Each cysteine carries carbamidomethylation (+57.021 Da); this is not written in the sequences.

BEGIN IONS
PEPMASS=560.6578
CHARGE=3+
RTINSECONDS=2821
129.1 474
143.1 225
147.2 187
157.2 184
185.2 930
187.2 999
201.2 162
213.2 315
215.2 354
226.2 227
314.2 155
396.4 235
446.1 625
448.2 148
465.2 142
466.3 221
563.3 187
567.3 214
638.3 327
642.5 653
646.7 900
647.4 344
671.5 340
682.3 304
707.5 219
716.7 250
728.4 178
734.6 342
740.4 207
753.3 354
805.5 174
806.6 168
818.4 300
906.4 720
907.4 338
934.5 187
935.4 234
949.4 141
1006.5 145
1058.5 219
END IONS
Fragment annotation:
- 147.2: y(1)
- 446.1: y(8)^2+
- 1058.5: y(10)
- 642.5: y(12)^2+
- 734.6: y(14)^2+
- 213.2: b(2)
- 129.1: y(1)-18
- 185.2: a(2)
- 466.3: a(5) or y(13)^3+
Call: LVAIPKPAVPTTTDEK, 0.90
Formula: C76H130N18O24; Precursor error: +0.6 ppm; Explained intensity: 30%; Bond coverage: 5 of 15

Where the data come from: Organism(s): Mus musculus. Sample conditions: strain: Swiss; material: brain synaptic membrane fraction; time: postnatal day 15; extract: immunoprecipitation, on-bead tryptic digest. Proteolytic enzyme: trypsin. How were the spectra acquired? On Orbitrap Fusion Lumos, using HCD. The fragment scans are low resolution (about ±0.5 m/z).